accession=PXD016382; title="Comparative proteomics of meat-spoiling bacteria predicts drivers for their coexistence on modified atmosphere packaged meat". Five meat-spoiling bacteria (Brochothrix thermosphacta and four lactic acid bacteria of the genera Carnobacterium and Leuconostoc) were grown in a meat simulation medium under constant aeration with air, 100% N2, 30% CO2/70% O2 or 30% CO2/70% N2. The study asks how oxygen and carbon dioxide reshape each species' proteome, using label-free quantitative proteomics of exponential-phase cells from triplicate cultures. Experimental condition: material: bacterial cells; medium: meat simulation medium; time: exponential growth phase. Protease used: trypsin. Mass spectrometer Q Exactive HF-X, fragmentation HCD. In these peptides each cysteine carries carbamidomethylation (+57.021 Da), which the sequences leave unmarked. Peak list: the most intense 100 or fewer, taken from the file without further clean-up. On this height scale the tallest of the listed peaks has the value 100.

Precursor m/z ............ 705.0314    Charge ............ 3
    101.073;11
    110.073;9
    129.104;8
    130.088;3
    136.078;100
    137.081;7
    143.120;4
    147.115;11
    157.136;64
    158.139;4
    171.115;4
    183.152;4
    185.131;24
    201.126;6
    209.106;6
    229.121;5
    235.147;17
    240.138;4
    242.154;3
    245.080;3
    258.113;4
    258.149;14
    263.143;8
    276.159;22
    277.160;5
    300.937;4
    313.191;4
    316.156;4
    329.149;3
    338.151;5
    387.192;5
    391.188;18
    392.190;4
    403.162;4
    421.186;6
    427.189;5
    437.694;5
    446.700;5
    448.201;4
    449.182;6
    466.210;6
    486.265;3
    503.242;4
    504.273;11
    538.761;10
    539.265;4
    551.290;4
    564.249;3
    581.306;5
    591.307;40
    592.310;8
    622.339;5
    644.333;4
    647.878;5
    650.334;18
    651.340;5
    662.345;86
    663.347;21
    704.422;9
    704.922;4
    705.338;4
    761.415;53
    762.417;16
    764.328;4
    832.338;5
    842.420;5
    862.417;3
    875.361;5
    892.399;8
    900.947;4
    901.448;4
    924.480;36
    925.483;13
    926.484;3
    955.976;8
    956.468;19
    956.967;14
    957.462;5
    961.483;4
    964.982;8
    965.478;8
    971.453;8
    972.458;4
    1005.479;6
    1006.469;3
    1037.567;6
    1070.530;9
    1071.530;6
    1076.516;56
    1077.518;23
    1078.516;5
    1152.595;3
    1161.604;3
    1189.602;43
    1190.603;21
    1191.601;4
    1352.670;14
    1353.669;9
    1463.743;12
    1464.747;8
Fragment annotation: 147.115: y1 | 276.159: y2 | 391.188: y3 | 504.273: y4 | 591.307: y5 | 662.345: y6 | 761.415: y7 | 924.480: y8 | 1037.567: y9 | 1152.595: y10 | 1463.743: y13 | 900.947: y16++ | 964.982: y17++ | 185.131: b2 | 313.191: b3 | 650.334: b6 | 862.417: b8 | 961.483: b9 | 1076.516: b10 | 538.761: b10++ | 1189.602: b11 | 1352.670: b12 | 129.104: y1-H2O | 130.088: y1-NH3 | 258.149: y2-H2O | 486.265: y4-H2O | 644.333: y6-H2O | 955.976: y17-H2O++ | 956.468: y17-NH3++ | 157.136: a2 | 622.339: a6 | 1161.604: a11 | 143.120: VA-CO internal | 171.115: VA internal | 201.126: SL internal | 209.106: AH internal | 229.121: DI internal | 235.147: YV-CO internal | 242.154: LQ internal | 245.080: DE internal | 258.113: QE internal | 263.143: YV internal | 277.160: IY internal | 316.156: SLD internal | 329.149: QEA internal | 338.151: EAH internal | 387.192: ASLD internal | 421.186: AHPD internal | 427.189: PDVD internal | 466.210: QEAH internal | 101.073: imm. Q | 110.073: imm. H | 136.078: imm. Y | 137.081: imm. Y 13C | 158.139: a2 13C | 392.190: y3 13C | 539.265: b10++ 13C | 592.310: y5 13C | 651.340: b6 13C | 663.347: y6 13C | 762.417: y7 13C | 901.448: y16++ 13C | 925.483: y8 13C | 926.484: y8 13C2 | 956.967: y17-NH3++ 13C | 957.462: y17-NH3++ 13C2 | 965.478: y17++ 13C | 1077.518: b10 13C | 1078.516: b10 13C2 | 1190.603: b11 13C | 1191.601: b11 13C2 | 1353.669: b12 13C | 1464.747: y13 13C
Candidate: ALQEAHPDVDIYVASLDEK
Match confidence: 99%
Modified residues: none; Calculated monoisotopic mass: 2112.0375 Da; Mass error: +16.5 ppm; Cleavages seen: 14 of 18; From protein: Uracil phosphoribosyltransferase (upp, A0A2R7ZYI6); Residues: 169-187; Species: Carnobacterium divergens; Observed mass: 2112.072 Da; Order not shown by the fragments: A1-L2, E4-H6, P7-D8